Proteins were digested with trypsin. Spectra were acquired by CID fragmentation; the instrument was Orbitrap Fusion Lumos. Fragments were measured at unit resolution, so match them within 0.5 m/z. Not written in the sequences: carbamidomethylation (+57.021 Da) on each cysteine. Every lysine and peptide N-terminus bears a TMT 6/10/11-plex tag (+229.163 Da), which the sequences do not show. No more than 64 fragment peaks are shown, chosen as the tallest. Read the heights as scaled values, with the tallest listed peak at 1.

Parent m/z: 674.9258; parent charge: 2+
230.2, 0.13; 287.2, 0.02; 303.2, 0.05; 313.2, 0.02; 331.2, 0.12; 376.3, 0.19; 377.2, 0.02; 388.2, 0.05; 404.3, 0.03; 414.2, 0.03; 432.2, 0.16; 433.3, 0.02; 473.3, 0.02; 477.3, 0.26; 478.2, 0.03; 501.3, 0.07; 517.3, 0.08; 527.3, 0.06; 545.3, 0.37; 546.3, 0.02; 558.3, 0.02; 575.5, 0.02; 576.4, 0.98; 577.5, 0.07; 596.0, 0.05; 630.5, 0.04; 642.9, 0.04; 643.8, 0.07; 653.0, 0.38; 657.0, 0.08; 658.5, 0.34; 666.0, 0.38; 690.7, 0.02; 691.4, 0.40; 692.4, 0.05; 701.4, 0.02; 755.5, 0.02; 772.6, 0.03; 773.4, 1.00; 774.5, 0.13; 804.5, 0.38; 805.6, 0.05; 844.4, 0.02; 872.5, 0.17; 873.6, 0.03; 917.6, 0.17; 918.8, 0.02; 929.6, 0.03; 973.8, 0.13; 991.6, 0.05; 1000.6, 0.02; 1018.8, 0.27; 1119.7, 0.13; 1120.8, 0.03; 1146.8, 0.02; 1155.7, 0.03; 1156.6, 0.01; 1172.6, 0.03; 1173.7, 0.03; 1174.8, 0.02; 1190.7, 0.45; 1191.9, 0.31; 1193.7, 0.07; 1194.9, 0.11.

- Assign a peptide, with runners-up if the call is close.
  1. TTLIDVTK | firm

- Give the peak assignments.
  m/z 303.2: a1+
m/z 331.2: b1+
m/z 376.3: y1+
m/z 377.2: y1+ isotope
m/z 404.3: a2+
m/z 414.2: b2-H2O+
m/z 432.2: b2+
m/z 433.3: b2+ isotope
m/z 477.3: y2+
m/z 478.2: y2+ isotope
m/z 517.3: a3+
m/z 527.3: b3-H2O+
m/z 545.3: b3+
m/z 546.3: b3+ isotope
m/z 576.4: y3+
m/z 577.5: y3+ isotope
m/z 630.5: a4+
m/z 658.5: b4+
m/z 666.0: parent-H2O++
m/z 691.4: y4+
m/z 692.4: y4+ isotope
m/z 755.5: b5-H2O+
m/z 773.4: b5+
m/z 774.5: b5+ isotope
m/z 804.5: y5+
m/z 805.6: y5+ isotope
m/z 872.5: b6+
m/z 873.6: b6+ isotope
m/z 917.6: y6+
m/z 918.8: y6+ isotope
m/z 1000.6: y7-H2O+
m/z 1018.8: y7+